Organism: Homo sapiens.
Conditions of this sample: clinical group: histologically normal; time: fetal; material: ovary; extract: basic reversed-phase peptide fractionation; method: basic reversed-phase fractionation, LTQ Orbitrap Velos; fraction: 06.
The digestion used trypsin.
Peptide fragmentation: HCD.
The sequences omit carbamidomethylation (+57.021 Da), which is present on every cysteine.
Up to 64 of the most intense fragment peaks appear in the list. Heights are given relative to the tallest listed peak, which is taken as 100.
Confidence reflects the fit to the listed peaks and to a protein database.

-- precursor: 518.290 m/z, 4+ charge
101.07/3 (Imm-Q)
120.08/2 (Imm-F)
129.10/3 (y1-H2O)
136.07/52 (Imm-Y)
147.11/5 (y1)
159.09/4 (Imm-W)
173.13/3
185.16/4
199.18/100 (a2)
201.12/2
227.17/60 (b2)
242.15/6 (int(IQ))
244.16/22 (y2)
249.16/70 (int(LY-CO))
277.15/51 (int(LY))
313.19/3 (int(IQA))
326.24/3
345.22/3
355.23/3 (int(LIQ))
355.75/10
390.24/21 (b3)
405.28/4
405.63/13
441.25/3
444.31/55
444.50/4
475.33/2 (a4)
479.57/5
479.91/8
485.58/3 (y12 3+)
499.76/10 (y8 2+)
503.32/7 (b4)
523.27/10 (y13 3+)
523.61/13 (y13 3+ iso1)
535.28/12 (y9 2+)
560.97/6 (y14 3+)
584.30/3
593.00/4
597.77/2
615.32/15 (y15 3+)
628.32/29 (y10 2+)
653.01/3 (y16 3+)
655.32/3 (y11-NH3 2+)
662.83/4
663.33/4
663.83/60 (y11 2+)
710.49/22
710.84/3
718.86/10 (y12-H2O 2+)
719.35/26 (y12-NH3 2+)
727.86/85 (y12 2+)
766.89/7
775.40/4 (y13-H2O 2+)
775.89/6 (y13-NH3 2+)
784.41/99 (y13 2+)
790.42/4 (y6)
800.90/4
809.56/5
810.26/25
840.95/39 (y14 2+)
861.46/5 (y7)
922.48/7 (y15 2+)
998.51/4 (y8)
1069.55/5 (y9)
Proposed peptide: ILYLIQAWAHAFRNEPK, 0.99
Modified residues: none
Elemental formula: C99H148N26O23
Theoretical neutral mass: 2069.1211 Da
Matched intensity: 82%
Cleavages seen: 13 of 16
Protein: Hepatocyte growth factor-regulated tyrosine kinase substrate (HGS, O14964)
Protein positions: 108-124
Measured neutral mass: 2069.131 Da